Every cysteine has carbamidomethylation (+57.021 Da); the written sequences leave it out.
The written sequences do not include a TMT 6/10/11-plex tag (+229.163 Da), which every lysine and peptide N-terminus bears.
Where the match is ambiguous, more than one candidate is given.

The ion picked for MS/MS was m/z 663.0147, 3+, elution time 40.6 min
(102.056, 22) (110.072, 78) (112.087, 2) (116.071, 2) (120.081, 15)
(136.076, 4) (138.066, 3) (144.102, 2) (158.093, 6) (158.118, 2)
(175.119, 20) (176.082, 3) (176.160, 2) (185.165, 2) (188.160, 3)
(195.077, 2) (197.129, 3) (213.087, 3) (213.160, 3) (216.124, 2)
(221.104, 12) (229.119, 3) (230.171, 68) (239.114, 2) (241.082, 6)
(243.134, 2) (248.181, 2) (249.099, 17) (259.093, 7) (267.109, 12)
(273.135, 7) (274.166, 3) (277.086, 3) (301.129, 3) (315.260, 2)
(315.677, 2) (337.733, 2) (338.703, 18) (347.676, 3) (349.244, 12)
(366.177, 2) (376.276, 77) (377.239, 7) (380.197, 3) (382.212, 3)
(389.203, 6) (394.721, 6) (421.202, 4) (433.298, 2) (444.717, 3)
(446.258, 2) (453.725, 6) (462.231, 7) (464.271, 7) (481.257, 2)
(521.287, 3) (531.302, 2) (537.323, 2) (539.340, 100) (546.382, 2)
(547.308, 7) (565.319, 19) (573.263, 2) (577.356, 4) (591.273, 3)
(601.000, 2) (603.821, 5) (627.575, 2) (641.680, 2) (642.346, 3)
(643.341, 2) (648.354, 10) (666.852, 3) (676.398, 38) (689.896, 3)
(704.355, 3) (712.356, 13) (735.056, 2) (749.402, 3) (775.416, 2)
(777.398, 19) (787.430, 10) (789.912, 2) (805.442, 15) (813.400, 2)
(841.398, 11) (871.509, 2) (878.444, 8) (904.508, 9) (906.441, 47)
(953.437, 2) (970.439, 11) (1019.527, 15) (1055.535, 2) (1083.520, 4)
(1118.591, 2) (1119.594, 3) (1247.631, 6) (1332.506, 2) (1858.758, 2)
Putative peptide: FSTM(ox)EELVEHYK, almost certain
Calculated monoisotopic mass: 1986.0174 Da; Error: +2.4 ppm; Explained intensity: 80%; Bonds covered: 11 of 11; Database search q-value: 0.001; Order taken from the database: none
Ion assignments: E immonium at 102.056; H immonium at 110.072; F immonium at 120.081; Y immonium at 136.076; int(LV-CO) at 185.165; int(LV) at 213.160; int(VE) at 229.119; cleaved tag at 230.171; int(EH-CO) at 239.114; int(EE-H2O) at 241.082; int(EL) at 243.134; int(EH-H2O) at 249.099; int(EE) at 259.093; int(EH) at 267.109; int(HY-CO) at 273.135; int(M(ox)E) at 277.086; int(HY) at 301.129; y3 2+ at 338.703; a1 at 349.244; int(VEH) at 366.177; y1 at 376.276; b1 at 377.239; b2-H2O at 446.258; b2 at 464.271; a3 at 537.323; y2 at 539.340; b3-H2O at 547.308; b3 at 565.319; prec-CH4SO 3+ at 641.680; b4-CH4SO at 648.354; y3 at 676.398; b4 at 712.356; b5-CH4SO at 777.398; y4-H2O at 787.430; y4 at 805.442; a5 at 813.400; b5 at 841.398; y5 at 904.508; b6-CH4SO at 906.441; b6 at 970.439; b7-CH4SO at 1019.527; a7 at 1055.535; b7 at 1083.520; b8-CH4SO at 1118.591; b8-CH4SO isotope at 1119.594; b9-CH4SO at 1247.631

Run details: Biological source: Mus musculus. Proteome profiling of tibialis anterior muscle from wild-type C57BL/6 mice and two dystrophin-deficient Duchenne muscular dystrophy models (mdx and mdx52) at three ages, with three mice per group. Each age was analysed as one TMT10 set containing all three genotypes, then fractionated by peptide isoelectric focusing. The sample: strain: C57BL/6 background; material: tibialis anterior muscle; health: mixed: healthy and Duchenne muscular dystrophy models; time: 80 weeks of age; multiplexed genotypes: wild type, mdx, mdx52 (3 mice each); fraction: IEF fraction 70. Protease used: trypsin. Data were collected with HCD fragmentation on Q Exactive.